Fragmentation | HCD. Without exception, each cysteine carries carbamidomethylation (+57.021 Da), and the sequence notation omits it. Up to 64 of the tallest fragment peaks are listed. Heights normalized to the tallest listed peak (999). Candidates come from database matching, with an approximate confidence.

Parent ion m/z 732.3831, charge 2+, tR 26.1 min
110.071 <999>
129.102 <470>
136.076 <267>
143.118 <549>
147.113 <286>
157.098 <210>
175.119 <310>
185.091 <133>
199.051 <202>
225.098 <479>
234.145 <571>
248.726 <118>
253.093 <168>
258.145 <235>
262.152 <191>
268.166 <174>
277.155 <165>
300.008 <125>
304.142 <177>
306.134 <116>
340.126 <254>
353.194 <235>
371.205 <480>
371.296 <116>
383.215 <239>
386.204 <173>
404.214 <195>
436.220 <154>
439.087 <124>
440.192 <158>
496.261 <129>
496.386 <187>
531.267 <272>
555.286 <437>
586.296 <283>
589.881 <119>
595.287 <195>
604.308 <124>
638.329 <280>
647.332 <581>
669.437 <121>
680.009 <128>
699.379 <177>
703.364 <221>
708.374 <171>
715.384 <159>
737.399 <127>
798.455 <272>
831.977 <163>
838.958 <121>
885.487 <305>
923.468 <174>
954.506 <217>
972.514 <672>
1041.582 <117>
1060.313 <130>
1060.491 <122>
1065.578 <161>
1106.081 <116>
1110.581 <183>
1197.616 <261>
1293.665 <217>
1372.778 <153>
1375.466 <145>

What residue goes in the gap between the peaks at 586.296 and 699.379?
Peak-to-peak difference 113.083; matches leucine or isoleucine (L/I), residue mass 113.084.

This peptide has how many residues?
Peptide length = 14 residues.

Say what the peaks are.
{"147.11": "y1", "234.15": "y2", "371.21": "y3", "586.30": "y5", "699.38": "y6", "798.46": "y7", "885.49": "y8", "972.51": "y9", "555.29": "y10++", "1293.67": "y12", "647.33": "y12++", "268.17": "b3", "129.10": "y1-H2O", "353.19": "y3-H2O", "954.51": "y9-H2O", "638.33": "y12-H2O++", "143.12": "a2", "157.10": "internal PS-CO", "185.09": "internal PS", "225.10": "internal SH", "440.19": "internal SQHS", "595.29": "internal PSHSSV", "110.07": "Imm-H"}

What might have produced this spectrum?
#1 GLPSHSSVISQHSK, 99%

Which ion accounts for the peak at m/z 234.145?
That peak, m/z 234.145, is y2: the last 2 residues (SK), charge 1+.

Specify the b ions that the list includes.
b3.